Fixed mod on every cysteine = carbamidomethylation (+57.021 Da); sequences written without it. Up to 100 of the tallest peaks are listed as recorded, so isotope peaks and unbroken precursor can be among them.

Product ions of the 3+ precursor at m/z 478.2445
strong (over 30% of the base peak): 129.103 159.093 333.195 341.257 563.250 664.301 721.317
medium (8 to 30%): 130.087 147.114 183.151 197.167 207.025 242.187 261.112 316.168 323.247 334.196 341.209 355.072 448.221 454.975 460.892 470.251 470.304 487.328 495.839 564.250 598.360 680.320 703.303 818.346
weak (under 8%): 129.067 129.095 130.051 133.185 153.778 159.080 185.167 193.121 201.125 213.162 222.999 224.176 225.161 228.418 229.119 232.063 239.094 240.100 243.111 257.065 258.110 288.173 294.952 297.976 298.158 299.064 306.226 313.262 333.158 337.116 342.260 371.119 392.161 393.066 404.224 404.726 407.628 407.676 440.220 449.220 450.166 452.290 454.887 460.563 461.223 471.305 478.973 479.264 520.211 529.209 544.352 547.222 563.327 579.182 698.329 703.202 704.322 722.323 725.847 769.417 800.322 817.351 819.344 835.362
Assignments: {"147.114": "y1 +K", "333.195": "y2 +W", "448.221": "y3 +D", "563.250": "y4 +D", "664.301": "y5 +T", "721.317": "y6 +G", "835.362": "y7 +N", "242.187": "b2 +KL", "341.257": "b3 +V", "470.304": "b4 +E", "598.360": "b5 +Q", "769.417": "b7 +NG", "129.103": "y1-H2O", "130.087": "y1-NH3", "316.168": "y2-NH3", "703.303": "y6-H2O", "817.351": "y7-H2O", "818.346": "y7-NH3", "224.176": "b2-H2O", "225.161": "b2-NH3", "323.247": "b3-H2O", "452.290": "b4-H2O", "313.262": "a3", "185.167": "internal-LV-CO", "201.125": "internal-VE-CO", "213.162": "internal-LV", "229.119": "internal-VE", "240.100": "internal-EQ-H2O", "243.111": "internal-QN", "258.110": "internal-EQ", "159.093": "immonium W", "334.196": "y2 M+1", "342.260": "b3 M+1", "449.220": "y3 M+1", "471.305": "b4 M+1", "564.250": "y4 M+1", "722.323": "y6 M+1", "819.344": "y7-NH3 M+1"}
Proposed peptide: KLVEQNGTDDWK
ID confidence: 99%
Mods: none; Molecular formula: C62H97N17O22; Backbone bonds with an ion: 10 of 11; Precursor neutral mass: 1431.712 Da; Order not fixed by the main ion series: K1-L2

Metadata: The sample under study is from Homo sapiens. Proteolysis was carried out with trypsin. MS/MS fragmentation: HCD.